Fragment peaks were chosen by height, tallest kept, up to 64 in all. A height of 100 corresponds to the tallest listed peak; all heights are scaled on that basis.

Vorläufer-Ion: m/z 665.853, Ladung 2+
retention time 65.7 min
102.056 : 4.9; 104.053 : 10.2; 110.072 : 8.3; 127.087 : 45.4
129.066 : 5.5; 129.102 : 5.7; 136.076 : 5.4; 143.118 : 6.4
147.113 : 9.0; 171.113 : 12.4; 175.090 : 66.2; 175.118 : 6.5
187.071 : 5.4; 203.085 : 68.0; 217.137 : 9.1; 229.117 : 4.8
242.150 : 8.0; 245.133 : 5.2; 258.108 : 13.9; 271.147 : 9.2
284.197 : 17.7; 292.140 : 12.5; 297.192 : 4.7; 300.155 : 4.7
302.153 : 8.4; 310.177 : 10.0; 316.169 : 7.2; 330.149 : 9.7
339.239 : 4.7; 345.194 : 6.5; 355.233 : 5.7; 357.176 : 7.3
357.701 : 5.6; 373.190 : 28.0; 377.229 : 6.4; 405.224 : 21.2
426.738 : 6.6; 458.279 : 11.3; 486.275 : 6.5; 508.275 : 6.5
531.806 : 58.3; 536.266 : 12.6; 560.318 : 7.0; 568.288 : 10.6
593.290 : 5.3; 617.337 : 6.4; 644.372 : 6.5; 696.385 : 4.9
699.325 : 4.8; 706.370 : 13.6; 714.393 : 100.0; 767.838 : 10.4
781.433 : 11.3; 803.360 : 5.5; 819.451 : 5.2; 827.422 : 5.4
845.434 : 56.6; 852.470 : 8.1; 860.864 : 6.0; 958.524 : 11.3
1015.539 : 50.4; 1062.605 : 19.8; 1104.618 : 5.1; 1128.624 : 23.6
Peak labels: 714.39 = y6+, 203.09 = b2+, 175.09 = a2+, 845.43 = y7+, 1015.54 = y9+, 373.19 = b4+, 1128.62 = y10+, 405.22 = internal-PGHI, 284.20 = internal-LGI, 292.14 = internal-PGH, 171.11 = internal-LG, 958.52 = y8+, 458.28 = a5+, 568.29 = internal-PGHIY, 104.05 = M immonium, 310.18 = y2+, 217.14 = internal-ML-CO, 147.11 = y1+, 302.15 = internal-MLG, 110.07 = H immonium, 316.17 = b3+, 560.32 = y4+, 486.28 = b5+, 345.19 = a4+, 508.28 = y9++, 617.34 = y5+, 143.12 = internal-LG-CO, 129.10 = y1-H2O+, 357.70 = y6++, 136.08 = Y immonium, 245.13 = internal-ML
Proposed peptide: AMLGIMPGHIYK [0.99]
Calculated mass: 1329.6937 Da
Cleavages seen: 9 of 11
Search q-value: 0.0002
From protein: Succinate--CoA ligase [ADP-forming] subunit alpha (sucD, A0ABX6EIT5)
Residues: 137-148
Measured neutral mass: 1329.691 Da

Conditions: Species of origin: Methylocystis hydrogenophila. Sample conditions: strain: SC2; material: cells. Digestion enzyme: trypsin. Acquisition was done on Q Exactive.